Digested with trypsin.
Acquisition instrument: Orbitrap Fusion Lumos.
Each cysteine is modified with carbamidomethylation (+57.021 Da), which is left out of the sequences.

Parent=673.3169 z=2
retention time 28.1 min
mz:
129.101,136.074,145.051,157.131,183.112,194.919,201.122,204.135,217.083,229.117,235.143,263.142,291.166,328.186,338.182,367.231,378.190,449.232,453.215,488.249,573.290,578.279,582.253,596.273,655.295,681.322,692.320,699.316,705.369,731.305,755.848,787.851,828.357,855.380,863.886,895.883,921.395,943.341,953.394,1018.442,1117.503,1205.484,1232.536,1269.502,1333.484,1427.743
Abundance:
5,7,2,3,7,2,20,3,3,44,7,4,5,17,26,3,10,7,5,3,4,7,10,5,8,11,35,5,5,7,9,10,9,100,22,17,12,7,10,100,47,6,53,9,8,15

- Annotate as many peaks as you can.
  204.135 [y2 +GK], 291.166 [y3 +S], 449.232 [y5 +AS], 578.279 [y6 +E], 692.320 [y7 +N], 855.380 [y8 +Y], 1018.442 [y9 +Y], 1117.503 [y10 +V], 1232.536 [y11 +D], 229.117 [b2 +ID], 328.186 [b3 +V], 129.101 [y1-H2O], 201.122 [a2], 136.074 [immonium Y]

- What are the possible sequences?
  IDVYYNEASSGK
Confidence in the match: 0.99

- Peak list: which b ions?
  b2 and b3.

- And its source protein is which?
  Tubulin beta chain (betaTub97EF, Q9VAX7), residues 47 to 58.

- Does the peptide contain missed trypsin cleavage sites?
  The peptide contains none.